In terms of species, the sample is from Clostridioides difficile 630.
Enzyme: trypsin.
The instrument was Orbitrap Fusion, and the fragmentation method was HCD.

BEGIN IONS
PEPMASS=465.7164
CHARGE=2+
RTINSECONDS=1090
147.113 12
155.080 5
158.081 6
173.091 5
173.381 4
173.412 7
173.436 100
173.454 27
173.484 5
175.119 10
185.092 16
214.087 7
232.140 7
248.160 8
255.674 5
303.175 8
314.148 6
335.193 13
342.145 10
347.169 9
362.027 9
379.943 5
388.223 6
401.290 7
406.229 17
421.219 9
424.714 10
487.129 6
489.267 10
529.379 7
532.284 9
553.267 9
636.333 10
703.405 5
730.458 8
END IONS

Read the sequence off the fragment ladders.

In neutral form, the 2+ precursor at m/z 465.7164 has a mass of 929.418 Da.

y series, reading in from the C-terminus, initial value water plus a proton (19.018):
y1 147.113: +128.095 = K
y2 248.160: +101.047 = T
y3 335.193: +87.033 = S
y4 406.229: +71.036 = A
y5 553.267: +147.038 = M(+15.99)
Subtract the last y ion from the whole peptide (MH+): 377.16 = unidentified residues

Sequence with mass gaps: (377.16 Da)M(ox)ASTK.

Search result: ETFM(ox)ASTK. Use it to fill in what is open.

377.16 = ETF (calculated 377.159)
Peptide mass: 929.416 Da (calculated).

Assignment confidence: high
Marked peaks: y1 at 147.11 | y2 at 248.16 | y3 at 335.19 | y4-H2O at 388.22 | y4 at 406.23 | y5-CH4SO at 489.27 | y5 at 553.27 | y6-CH4SO at 636.33